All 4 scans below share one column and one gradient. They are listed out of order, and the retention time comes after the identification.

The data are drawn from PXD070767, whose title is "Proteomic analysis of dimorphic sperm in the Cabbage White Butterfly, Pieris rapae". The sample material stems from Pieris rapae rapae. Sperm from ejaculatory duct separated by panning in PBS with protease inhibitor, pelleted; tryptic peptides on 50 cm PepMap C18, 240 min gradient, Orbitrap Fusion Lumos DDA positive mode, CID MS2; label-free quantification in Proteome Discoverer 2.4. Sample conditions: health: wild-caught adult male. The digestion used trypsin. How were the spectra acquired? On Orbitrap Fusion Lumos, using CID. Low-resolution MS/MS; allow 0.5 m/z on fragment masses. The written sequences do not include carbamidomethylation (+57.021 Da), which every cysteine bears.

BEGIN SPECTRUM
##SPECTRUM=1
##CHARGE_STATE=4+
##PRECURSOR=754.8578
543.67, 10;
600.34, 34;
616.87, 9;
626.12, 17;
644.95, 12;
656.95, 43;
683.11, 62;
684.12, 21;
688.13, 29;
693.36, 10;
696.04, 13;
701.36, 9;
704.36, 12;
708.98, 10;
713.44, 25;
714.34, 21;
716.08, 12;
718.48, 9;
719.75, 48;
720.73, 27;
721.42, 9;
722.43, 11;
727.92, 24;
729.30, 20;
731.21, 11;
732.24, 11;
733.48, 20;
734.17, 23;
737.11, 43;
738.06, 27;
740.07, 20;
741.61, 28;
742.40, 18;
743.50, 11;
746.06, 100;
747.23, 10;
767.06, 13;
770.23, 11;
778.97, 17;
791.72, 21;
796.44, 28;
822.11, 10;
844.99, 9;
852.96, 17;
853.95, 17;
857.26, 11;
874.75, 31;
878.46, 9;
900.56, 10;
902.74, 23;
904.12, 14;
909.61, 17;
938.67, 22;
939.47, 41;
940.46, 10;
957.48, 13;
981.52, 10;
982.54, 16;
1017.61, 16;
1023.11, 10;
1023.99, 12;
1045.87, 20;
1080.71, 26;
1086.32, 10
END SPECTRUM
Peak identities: y7 683.11, y8 +S 770.23, y9 +S 857.26, y14²⁺ 696.04, y16²⁺ +NS 796.44, y17²⁺ +L 852.96, y18²⁺ +I 909.61, b7 731.21, b9 +PE 957.48, b11²⁺ +EI 600.34, b12²⁺ +I 656.95, b19²⁺ 1023.11, b20²⁺ +D 1080.71, b17²⁺ or b9-H2O 939.47, y7 isotope 684.12
Best hit: TETRDGAPEEIILNSHLPADSSGGDGSYK 99%
Eluted at 65.2 min

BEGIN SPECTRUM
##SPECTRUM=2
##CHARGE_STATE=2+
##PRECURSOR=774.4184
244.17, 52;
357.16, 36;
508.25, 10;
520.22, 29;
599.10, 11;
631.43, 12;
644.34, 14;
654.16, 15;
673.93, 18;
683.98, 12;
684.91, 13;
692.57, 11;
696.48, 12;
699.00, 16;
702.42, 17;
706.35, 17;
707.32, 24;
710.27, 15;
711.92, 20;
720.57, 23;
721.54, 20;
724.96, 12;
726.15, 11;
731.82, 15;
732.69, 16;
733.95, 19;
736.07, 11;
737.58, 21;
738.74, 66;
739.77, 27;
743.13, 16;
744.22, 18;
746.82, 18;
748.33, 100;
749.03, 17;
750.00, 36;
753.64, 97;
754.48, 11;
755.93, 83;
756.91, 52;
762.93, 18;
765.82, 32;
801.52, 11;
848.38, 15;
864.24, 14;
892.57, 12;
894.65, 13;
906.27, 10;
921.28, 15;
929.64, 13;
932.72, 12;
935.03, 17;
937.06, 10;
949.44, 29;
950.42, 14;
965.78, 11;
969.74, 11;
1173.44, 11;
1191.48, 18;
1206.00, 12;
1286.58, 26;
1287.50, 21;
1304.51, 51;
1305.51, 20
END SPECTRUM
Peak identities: y2 +PK 244.17, y4 +YI 520.22, y6 +SI 720.57, y7 +Q 848.38, y8 +T 949.44, b5 599.10, b11 1304.51, b11-H2O 1286.58, y3 or b3 357.16, b10-H2O or y10-H2O 1173.44, y10 or b10 1191.48, y8 isotope 950.42, b11-H2O isotope 1287.50
Best hit: EINELTQSIYIPK 99%
Eluted at 75.9 min

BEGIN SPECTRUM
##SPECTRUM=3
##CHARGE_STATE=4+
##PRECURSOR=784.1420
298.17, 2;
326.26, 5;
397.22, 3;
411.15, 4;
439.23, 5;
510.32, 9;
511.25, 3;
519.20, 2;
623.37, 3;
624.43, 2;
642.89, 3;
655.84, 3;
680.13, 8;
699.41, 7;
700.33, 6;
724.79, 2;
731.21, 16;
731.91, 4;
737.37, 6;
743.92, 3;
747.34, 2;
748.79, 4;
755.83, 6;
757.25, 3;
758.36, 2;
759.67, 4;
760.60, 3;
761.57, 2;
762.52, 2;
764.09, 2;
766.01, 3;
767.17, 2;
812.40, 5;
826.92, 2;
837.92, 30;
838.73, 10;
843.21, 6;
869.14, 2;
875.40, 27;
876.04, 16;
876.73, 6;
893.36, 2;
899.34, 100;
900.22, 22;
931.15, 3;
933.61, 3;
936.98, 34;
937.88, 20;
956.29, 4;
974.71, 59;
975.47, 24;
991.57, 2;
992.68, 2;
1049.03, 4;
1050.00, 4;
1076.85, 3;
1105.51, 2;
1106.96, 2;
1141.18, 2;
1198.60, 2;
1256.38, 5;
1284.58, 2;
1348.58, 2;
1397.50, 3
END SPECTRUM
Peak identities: y6 747.34, y13²⁺ 812.40, y16²⁺ +NML 991.57, y17²⁺ +D 1049.03, y18²⁺ +I 1105.51, y19²⁺ +A 1141.18, y20²⁺ +D 1198.60, y21³⁺ +D 837.92, y22³⁺ +L 875.40, y23³⁺ +A 899.34, y24³⁺ +I 936.98, y25³⁺ +L 974.71, b3 +VLL 326.26, b4 +I 439.23, b5 +A 510.32, b6 +L 623.37, b13²⁺ 699.41, a3 298.17, b5 isotope 511.25
Best hit: VLLIALDDAIDNMLTMYDNHDTIKTER 99%
Eluted at 107.2 min

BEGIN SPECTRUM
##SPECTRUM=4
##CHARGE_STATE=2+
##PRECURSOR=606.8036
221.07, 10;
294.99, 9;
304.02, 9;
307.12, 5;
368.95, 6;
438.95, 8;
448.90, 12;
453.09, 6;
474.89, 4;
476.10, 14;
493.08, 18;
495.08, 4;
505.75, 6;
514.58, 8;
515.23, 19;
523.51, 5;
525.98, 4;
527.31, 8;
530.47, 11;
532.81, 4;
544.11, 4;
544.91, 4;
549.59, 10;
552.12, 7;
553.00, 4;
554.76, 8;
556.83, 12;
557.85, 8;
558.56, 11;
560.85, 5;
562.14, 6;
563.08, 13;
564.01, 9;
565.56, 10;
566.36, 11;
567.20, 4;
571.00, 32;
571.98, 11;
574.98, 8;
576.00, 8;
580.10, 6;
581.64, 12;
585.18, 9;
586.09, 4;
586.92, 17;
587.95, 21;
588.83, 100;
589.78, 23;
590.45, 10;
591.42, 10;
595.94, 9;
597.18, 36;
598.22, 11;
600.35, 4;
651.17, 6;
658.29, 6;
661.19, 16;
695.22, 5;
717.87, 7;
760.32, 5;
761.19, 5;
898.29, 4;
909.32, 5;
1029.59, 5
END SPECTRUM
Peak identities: y2 +ER 304.02, y4 +EE 562.14, y5 +V 661.19, y6 +V 760.32, y9²⁺ +IMH 571.00, b4 453.09, b5 +V 552.12, b6 +V 651.17, b8 +EE 909.32
Best hit: AIMHVVEEER 99%
Eluted at 42.9 min